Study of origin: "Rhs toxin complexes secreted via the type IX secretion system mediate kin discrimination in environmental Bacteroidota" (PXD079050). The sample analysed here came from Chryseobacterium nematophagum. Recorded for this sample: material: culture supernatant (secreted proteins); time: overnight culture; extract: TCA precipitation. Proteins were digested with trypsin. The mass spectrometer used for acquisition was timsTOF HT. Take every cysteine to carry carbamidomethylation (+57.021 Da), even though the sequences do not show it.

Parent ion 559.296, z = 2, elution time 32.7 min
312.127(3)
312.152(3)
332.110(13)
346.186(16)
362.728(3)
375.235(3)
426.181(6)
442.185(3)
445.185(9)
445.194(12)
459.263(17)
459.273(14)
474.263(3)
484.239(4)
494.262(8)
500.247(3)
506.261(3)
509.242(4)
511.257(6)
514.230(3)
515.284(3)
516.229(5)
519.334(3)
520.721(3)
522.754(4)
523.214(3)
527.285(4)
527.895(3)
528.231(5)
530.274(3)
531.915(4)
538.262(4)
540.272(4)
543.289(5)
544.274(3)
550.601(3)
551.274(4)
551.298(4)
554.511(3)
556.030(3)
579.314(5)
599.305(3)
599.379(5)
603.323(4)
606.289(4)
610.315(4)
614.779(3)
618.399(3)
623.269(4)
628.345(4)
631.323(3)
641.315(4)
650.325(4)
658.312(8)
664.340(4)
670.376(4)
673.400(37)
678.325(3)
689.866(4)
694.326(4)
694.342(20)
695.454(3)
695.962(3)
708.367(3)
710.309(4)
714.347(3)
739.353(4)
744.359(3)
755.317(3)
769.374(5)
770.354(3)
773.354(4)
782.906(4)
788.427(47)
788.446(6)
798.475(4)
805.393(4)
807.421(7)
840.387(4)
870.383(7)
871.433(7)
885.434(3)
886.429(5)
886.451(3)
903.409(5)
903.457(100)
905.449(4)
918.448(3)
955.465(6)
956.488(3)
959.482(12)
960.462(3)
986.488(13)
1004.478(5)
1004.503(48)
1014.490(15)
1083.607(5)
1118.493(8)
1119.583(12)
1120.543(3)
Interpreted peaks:
m/z 312.15: b3-18
m/z 332.11: internal TDD
m/z 346.19: y3
m/z 445.19: b4
m/z 540.27: b5-18
m/z 543.29: y5-17
m/z 641.32: b6-18
m/z 673.40: y6
m/z 788.43: y7
m/z 886.43: y8-17
m/z 903.46: y8
m/z 986.49: y9-18
m/z 1004.50: y9
Peptide call: LTDDLTLGNR, very high, 99%
Mods: none; Chemical formula: C46H80N14O18; Share of listed intensity explained: 42%; Bonds covered: 5 of 9; Precursor neutral mass: 1116.577 Da; Residues whose order the peaks leave open: L5-L7, G8-R10